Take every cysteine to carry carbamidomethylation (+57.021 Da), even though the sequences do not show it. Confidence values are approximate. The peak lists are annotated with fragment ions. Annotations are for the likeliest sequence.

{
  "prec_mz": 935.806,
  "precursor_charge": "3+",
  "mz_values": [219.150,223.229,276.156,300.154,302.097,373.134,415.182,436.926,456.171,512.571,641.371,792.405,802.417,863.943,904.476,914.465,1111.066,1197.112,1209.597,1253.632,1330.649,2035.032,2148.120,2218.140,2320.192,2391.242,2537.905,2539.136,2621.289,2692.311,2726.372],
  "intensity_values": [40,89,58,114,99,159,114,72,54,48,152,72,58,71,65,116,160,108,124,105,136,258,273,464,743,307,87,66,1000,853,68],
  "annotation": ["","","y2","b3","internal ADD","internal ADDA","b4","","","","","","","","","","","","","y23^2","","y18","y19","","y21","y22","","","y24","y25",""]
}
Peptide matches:
1) IADDATALYGNIRDSADRALGQELEK (confidence 90%)
Modifications: none | Formula: C118H193N35O44 | Theoretical neutral mass: 2804.3941 Da | Matched intensity: 67% | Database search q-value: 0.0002 | Taxon: Nitrososphaera viennensis | Residues whose order the peaks leave open: T6-A7, Y9-L24, E25-K26

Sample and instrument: Organism: Nitrososphaera viennensis EN76. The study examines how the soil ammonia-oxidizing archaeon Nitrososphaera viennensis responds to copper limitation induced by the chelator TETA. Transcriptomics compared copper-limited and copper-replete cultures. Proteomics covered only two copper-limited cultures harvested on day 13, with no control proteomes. Biomass filtered, bead-beating lysis, TRIzol protein extraction, methanol/acetone wash, in-solution Lys-C/trypsin digestion, desalting; 0.5 µg peptides on EASY-Spray C18, label-free DDA HCD on Q Exactive Plus. Recorded for this sample: strain: EN76; material: cells; treatment: copper limitation (TETA chelator); time: 13 days; extract: TRIzol protein extract. The protease used was trypsin. Measured on Q Exactive Plus. Fragment m/z values are singly charged equivalents where a charge could be assigned, and as recorded otherwise.